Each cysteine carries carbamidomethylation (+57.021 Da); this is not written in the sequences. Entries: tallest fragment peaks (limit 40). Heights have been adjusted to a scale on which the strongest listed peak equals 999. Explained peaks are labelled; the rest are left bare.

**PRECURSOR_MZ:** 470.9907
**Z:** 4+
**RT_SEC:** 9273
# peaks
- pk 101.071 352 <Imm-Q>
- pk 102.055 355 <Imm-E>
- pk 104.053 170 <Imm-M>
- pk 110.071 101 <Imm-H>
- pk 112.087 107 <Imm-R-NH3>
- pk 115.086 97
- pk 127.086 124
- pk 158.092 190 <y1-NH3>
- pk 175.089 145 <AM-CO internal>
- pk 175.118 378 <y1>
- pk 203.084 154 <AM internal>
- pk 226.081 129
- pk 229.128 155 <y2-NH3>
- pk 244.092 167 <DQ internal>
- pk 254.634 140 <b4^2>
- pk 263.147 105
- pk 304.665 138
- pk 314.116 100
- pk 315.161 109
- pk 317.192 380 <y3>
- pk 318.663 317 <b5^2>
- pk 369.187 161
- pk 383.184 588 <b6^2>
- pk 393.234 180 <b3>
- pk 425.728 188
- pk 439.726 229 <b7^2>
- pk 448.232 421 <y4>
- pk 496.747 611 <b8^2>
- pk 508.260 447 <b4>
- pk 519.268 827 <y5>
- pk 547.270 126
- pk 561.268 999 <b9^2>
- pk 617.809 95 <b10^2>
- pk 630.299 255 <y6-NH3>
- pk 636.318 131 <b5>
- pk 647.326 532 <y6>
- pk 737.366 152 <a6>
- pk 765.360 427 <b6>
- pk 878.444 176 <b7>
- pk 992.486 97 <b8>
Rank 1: RVHDQEINELQAMAAR (firm)
Modifications: none
Explained intensity: 88%
Bonds covered: 12 of 15
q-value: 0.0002
Protein match: Uncharacterized protein (Bm12386, A0A4E9F1V6)
Taxon: Brugia malayi
Neutral mass: 1879.934 Da
Order not shown by the fragments: R1-H3

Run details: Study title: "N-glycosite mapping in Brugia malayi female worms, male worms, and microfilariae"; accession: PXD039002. Sampled organism(s): Brugia malayi. Sample details: material: whole worms; time: adult male; treatment: PNGase F deglycosylation in 18O water; extract: total tryptic peptides (no enrichment). The proteins underwent trypsin digestion. Spectra from Q Exactive.